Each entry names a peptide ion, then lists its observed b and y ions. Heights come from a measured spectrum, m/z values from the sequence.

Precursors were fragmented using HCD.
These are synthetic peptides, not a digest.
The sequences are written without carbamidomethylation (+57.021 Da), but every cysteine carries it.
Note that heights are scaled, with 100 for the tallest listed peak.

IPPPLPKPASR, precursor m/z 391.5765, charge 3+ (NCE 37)
175.119[11] (y1);
211.144[19] (b2);
215.624[17] (y4^2);
262.151[4] (y2);
279.672[1] (y5^2);
308.197[17] (b3);
328.198[19] (y6^2);
333.188[13] (y3);
384.740[6] (y7^2);
405.250[22] (b4);
430.241[88] (y4);
433.266[15] (y8^2);
481.793[38] (y9^2);
518.334[1] (b5);
530.319[1] (y10^2);
558.336[7] (y5);
655.389[100] (y6);
768.473[13] (y7);
865.525[39] (y8);
962.578[4] (y9)

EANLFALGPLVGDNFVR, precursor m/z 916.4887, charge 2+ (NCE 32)
175.119[8] (y1);
201.087[5] (b2);
274.187[2] (y2);
315.130[36] (b3);
421.256[2] (y3);
428.214[13] (b4);
508.780[2] (y9^2);
535.299[26] (y4);
537.291[1] (y10^2);
575.282[6] (b5);
646.320[9] (b6);
650.326[3] (y5);
707.347[24] (y6);
759.404[3] (b7);
806.416[7] (y7);
816.425[2] (b8);
913.478[1] (b9);
919.500[2] (y8);
1016.552[55] (y9);
1073.574[100] (y10);
1186.658[39] (y11);
1257.695[42] (y12);
1404.763[23] (y13);
1517.848[2] (y14)

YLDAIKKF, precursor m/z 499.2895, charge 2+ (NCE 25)
166.086[14] (y1);
277.155[32] (b2);
294.181[10] (y2);
303.702[1] (y5^2);
361.216[6] (y6^2);
392.182[12] (b3);
416.750[3] (b7^2);
417.758[13] (y7^2);
422.276[9] (y3);
463.219[9] (b4);
535.360[7] (y4);
576.303[3] (b5);
606.397[14] (y5);
704.398[3] (b6);
721.424[100] (y6);
832.493[7] (b7);
834.508[16] (y7)

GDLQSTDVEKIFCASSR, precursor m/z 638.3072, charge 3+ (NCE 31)
173.056[7] (b2);
175.119[13] (y1);
262.151[3] (y2);
286.140[18] (b3);
349.183[7] (y3);
364.163[2] (y6^2);
414.198[2] (b4);
420.220[13] (y4);
484.753[12] (y8^2);
501.230[2] (b5);
537.259[9] (b10^2);
549.274[10] (y9^2);
580.251[33] (y5);
598.808[17] (y10^2);
656.322[22] (y11^2);
706.846[26] (y12^2);
727.319[62] (y6);
750.362[100] (y13^2);
814.391[18] (y14^2);
840.403[40] (y7);
870.933[7] (y15^2);
968.498[18] (y8);
1097.541[20] (y9);
1186.595[1] (b11);
1196.609[4] (y10);
1311.636[3] (y11);
1412.684[2] (y12)

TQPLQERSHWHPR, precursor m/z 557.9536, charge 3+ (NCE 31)
175.119[2] (y1);
230.114[13] (b2);
272.172[1] (y2);
409.231[1] (y3);
488.255[1] (y7^2);
552.776[1] (y8^2);
595.310[1] (y4);
616.805[4] (y9^2);
673.347[4] (y10^2);
721.874[100] (y11^2)

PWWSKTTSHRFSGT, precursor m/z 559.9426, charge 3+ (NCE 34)
120.066[25] (y1);
177.087[3] (y2);
284.139[76] (b2);
352.677[7] (y6^2);
396.193[5] (y7^2);
411.187[6] (y4);
446.717[7] (y8^2);
470.219[8] (b3);
497.241[13] (y9^2);
561.289[25] (y10^2);
567.289[22] (y5);
604.805[48] (y11^2);
685.346[4] (b5);
697.844[100] (y12^2);
704.347[41] (y6);
707.854[4] (b11^2);
790.884[50] (y13^2);
791.379[89] (y7);
892.427[51] (y8);
993.475[64] (y9);
1121.570[16] (y10);
1208.602[35] (y11);
1394.681[4] (y12)

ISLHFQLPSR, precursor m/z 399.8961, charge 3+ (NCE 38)
175.119[38] (y1);
180.106[4] (y3^2);
201.123[5] (b2);
262.151[11] (y2);
359.204[67] (y3);
374.211[1] (y6^2);
442.741[21] (y7^2);
451.266[5] (b4);
472.288[29] (y4);
499.283[1] (y8^2);
542.799[1] (y9^2);
598.335[2] (b5);
600.346[53] (y5);
726.393[1] (b6);
747.415[100] (y6);
884.474[14] (y7)

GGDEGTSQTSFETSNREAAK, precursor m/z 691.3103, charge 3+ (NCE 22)
115.050[2] (b2);
147.113[3] (y1);
230.077[20] (b3);
359.120[16] (b4);
388.206[3] (y7^2);
416.141[5] (b5);
517.189[7] (b6);
576.786[4] (y10^2);
620.302[9] (y11^2);
670.826[12] (y12^2);
734.855[11] (y13^2);
778.371[48] (y14^2);
828.895[27] (y15^2);
857.406[100] (y16^2);
921.927[13] (y17^2);
979.440[4] (y18^2)